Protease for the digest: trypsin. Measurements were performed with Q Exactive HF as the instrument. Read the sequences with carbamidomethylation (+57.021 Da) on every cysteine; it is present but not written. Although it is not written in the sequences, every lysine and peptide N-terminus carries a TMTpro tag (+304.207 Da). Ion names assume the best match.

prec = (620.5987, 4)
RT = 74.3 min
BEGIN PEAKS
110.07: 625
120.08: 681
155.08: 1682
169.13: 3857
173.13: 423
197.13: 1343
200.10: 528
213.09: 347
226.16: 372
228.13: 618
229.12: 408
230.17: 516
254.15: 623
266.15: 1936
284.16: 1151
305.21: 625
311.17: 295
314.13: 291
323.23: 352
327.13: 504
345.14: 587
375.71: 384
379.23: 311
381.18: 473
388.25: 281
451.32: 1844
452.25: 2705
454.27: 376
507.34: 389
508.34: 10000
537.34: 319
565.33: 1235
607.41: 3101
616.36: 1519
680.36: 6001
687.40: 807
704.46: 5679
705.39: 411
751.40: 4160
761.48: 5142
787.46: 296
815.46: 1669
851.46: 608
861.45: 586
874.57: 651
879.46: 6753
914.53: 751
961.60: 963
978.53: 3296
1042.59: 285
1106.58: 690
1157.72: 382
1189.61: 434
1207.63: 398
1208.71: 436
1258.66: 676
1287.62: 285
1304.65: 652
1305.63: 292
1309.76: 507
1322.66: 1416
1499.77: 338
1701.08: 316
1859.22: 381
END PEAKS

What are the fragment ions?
{"y1 +K": 451.32, "y2 +G": 508.34, "y3 +V": 607.41, "y4 +P": 704.46, "y5 +G": 761.48, "y6 +I": 874.57, "y7 +S": 961.60, "y9 +PV": 1157.72, "y11 2+ +TD": 687.40, "b1 +M(+15.99)": 452.25, "b2 +L": 565.33, "b3 +D": 680.36, "b4 +A": 751.40, "b5 +Q": 879.46, "b6 +V": 978.53, "b7 +Q": 1106.58, "b8 +T": 1207.63, "b9 +D": 1322.66, "b3-CH4SO": 616.36, "b5-CH4SO": 815.46, "b5-H2O": 861.45, "b6-CH4SO": 914.53, "b7-CH4SO": 1042.59, "b8-H2O": 1189.61, "b9-CH4SO": 1258.66, "b9-H2O": 1304.65, "b9-NH3": 1305.63, "a2": 537.34, "a5": 851.46, "internal GP": 155.08, "internal PV-CO": 169.13, "internal PV": 197.13, "internal AQ": 200.10, "internal DP": 213.09, "internal QV": 228.13, "internal LD": 229.12, "internal GPV": 254.15, "internal PVS-H2O": 266.15, "internal PVS": 284.16, "internal GPVG": 311.17, "internal TDP": 314.13, "internal QTD-H2O": 327.13, "internal QTD": 345.14, "internal PVSIG": 454.27, "intact tag": 305.21}

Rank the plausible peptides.
M(+15.99)LDAQVQTDPVSIGPVGK
Match probability: 99%

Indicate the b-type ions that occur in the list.
b1, b2, b3, b4, b5, b6, b7, b8 and b9.

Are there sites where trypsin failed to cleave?
Zero missed sites.